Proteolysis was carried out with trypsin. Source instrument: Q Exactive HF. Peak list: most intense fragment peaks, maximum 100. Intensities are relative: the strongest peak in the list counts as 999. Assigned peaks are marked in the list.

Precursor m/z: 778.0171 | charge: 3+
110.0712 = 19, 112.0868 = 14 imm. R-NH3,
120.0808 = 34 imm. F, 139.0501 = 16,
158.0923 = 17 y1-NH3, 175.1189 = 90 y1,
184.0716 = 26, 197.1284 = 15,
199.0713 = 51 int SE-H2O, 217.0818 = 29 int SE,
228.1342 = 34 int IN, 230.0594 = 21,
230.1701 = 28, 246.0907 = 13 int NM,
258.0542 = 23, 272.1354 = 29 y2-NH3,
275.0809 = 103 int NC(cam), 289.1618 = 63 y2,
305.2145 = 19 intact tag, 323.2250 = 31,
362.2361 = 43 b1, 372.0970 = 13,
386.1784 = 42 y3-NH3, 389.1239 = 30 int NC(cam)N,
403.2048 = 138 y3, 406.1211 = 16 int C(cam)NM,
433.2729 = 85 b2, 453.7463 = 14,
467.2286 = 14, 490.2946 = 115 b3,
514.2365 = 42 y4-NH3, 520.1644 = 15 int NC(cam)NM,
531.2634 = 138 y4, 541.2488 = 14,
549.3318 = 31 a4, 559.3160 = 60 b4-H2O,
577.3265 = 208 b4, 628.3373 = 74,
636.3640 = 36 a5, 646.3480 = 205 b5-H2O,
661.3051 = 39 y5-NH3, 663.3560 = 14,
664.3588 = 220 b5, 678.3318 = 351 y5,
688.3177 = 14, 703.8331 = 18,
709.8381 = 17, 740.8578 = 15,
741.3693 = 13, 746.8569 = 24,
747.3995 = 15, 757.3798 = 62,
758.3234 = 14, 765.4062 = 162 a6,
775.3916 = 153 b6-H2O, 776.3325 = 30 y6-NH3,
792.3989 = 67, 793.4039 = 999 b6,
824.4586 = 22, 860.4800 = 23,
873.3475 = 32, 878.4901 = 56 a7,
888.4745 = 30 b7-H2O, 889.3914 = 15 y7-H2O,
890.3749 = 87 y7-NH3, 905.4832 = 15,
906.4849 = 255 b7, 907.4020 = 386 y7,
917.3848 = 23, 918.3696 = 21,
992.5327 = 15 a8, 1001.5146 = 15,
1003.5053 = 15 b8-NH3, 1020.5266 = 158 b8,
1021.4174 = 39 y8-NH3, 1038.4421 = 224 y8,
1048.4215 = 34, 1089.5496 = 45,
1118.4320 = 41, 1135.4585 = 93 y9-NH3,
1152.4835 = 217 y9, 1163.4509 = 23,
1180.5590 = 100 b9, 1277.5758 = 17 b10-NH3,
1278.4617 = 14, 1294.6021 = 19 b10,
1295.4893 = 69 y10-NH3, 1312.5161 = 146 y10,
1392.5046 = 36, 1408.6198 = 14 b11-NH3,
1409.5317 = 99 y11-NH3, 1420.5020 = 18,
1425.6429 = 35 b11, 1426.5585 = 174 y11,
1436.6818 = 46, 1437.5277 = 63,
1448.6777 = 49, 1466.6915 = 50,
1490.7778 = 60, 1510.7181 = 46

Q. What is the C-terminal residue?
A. Arginine, R.

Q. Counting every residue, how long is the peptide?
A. Peptide length = 18 residues.

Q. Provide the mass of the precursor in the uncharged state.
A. Taking the proton mass 1.00728 off the m/z and then multiplying by 3 gives 2331.029 Da.

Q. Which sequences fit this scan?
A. {"(tmtpro)-GAGSSEINC(cam)NMNDFQNNR": 0.99}

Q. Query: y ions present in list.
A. y1, y2, y3, y4, y5, y7, y8, y9, y10 and y11.

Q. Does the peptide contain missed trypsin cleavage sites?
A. None.